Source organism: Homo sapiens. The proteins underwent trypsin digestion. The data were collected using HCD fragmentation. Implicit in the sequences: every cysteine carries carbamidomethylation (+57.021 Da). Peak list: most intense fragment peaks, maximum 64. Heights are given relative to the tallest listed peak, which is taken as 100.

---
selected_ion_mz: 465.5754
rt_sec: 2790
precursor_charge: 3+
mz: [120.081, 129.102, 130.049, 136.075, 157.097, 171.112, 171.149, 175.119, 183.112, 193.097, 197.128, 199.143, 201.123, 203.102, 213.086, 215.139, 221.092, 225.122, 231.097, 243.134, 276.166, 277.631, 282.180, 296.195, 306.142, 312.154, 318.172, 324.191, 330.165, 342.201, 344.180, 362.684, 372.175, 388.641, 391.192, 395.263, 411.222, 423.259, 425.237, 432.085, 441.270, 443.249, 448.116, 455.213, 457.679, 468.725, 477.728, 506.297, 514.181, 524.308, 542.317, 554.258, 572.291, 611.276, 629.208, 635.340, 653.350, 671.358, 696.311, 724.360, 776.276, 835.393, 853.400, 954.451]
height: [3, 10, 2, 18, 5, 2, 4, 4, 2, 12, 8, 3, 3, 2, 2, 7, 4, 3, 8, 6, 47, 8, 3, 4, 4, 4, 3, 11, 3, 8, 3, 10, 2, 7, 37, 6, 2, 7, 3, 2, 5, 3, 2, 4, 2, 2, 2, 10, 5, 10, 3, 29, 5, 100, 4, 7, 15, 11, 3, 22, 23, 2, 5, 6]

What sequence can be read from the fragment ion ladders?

The precursor is at m/z 465.5754, its charge is 3+, and its neutral mass is 1393.704 Da.

Here is the y series, read from the C-terminus and starting from water plus a proton (19.018):
y1 175.119: +156.101 = R
y2 276.166: +101.047 = T
y3 391.192: +115.026 = D
y4 554.258: +163.066 = Y
y5 611.276: +57.018 = G
y6 724.360: +113.084 = L/I
y7 853.400: +129.040 = a mass that would fit E
y8 954.451: +101.051 = T
The last y ion falls 440.26 short of MH+, which corresponds to an unassigned stretch

From a start of one proton (1.007), the b ions read from the N-terminal end:
b2 243.134: +242.127 = a gap consistent with E + L/I, or K + N
b3 342.201: +99.067 = V
b4 441.270: +99.069 = V
b5 542.317: +101.047 = T
b6 671.358: +129.041 = a mass that would fit E

What the steps support is <242.127>VVT<129.041>LGYDTR; they leave the rest open. Mass does not tell L from I, so L stands for either.

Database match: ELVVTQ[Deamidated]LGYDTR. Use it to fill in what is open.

- EL: calculated 242.127, observed 242.127
- Q[Deamidated]: calculated 129.043, observed 129.041
The peptide's calculated mass is 1393.709 Da.

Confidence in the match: very strong
Fragment ions:
y5	611.276
y2	276.166
y3	391.192
y4	554.258
y6	724.360
imm. Y	136.075
b6-18	653.350
internal GY-28	193.097
b3-18	324.191
b6	671.358
y6(2+)	362.684
b5-18	524.308
y4(2+)	277.631
internal TQ[Deamidated]	231.097
b3	342.201
b4-18	423.259
a2	215.139
b2	243.134
y8	954.451
y7	853.400
b4	441.270
internal VTQ[Deamidated]-18	312.154
internal VV-28	171.149
internal GY	221.092
y5(2+)	306.142
y1	175.119
b2-18	225.122
b5	542.317
internal VT	201.123
internal VTQ[Deamidated]	330.165
internal VTQ[Deamidated]L	443.249
internal TQ[Deamidated]L	344.180
internal VV	199.143
internal LG	171.112
internal TQ[Deamidated]-28	203.102
internal VT-18	183.112
internal TQ[Deamidated]-18	213.086
y8-18(2+)	468.725
y7-18	835.393
y8(2+)	477.728